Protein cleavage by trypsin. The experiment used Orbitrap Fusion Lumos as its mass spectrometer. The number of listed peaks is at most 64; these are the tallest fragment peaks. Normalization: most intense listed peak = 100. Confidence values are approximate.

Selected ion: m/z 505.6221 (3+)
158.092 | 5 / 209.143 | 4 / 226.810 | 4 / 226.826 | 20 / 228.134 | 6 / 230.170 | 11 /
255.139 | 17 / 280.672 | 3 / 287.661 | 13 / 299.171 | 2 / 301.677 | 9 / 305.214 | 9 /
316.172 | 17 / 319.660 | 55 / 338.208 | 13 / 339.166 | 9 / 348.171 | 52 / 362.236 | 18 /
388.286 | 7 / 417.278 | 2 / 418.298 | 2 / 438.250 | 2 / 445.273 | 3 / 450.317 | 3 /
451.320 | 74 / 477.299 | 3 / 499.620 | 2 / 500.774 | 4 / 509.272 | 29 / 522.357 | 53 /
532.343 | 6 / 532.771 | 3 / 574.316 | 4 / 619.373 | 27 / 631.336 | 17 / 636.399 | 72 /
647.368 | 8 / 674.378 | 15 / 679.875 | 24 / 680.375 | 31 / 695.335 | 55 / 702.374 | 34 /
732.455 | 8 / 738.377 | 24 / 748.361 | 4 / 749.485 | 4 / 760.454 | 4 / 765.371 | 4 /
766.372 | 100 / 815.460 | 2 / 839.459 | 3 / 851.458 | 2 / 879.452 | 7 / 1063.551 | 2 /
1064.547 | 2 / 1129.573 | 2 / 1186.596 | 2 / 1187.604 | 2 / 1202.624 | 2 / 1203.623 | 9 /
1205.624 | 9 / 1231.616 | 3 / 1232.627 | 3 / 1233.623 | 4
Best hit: [TMTpro]-GM[Oxidation]EGAINAK[TMTpro]
Match probability: 0.99
Mass error: +1.7 ppm; Explained intensity: 58%
Matched peaks:
451.320 y_1
522.357 y_2
636.399 y_3
749.485 y_4
362.236 b_1
509.272 b_2
695.335 b_4
766.372 b_5
879.452 b_6
619.373 y_3-NH3
732.455 y_4-NH3
445.273 b_2-CH4SO
574.316 b_3-CH4SO
631.336 b_4-CH4SO
702.374 b_5-CH4SO
748.361 b_5-H2O
815.460 b_6-CH4SO
738.377 a_5
851.458 a_6
499.620 prec-H2O 3+
228.134 int IN
299.171 int AIN
305.214 whole tag